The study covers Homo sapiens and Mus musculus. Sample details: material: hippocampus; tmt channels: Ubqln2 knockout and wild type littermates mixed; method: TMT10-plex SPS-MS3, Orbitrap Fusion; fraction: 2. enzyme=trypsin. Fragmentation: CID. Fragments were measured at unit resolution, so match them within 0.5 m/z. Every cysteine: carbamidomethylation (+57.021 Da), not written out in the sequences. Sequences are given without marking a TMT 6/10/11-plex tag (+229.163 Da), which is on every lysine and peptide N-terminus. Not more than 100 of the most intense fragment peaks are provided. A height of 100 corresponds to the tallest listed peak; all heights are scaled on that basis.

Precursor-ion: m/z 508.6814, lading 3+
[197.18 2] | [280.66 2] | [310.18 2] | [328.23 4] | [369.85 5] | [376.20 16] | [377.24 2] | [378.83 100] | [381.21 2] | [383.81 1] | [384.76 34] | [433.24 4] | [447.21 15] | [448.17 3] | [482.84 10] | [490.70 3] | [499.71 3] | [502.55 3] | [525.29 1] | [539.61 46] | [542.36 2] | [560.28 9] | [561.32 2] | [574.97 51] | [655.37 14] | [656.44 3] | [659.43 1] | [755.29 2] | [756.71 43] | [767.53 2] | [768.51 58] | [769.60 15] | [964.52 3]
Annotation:
y1 +K: 376.20
y2 +A: 447.21
y3 +I: 560.28
y4 +V: 659.43
y5 +P: 756.71
y5^2: 378.83
b4: 655.37
b4^2: 328.23
b5 +I: 768.51
b5^2: 384.76
b6^2 +P: 433.24
b7 +V: 964.52
b7^2: 482.84
b8^2 +I: 539.61
b9^2 +A: 574.97
y5-H2O^2: 369.85
y1 M+1: 377.24
y2 M+1: 448.17
y3 M+1: 561.32
b4 M+1: 656.44
b5 M+1: 769.60
Best candidate: VVNIIPVIAK
Estimated probability: 0.99
Alternative assignments: none found
PTMs: only the fixed ones | Molecular formula: C67[13C]8H132N14[15N]2O16 | Monoisotopic mass: 1523.0216 Da | Error: +0.5 ppm | Bonds covered: 6 of 9 | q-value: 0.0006 | Order not fixed by the main ion series: V1-I4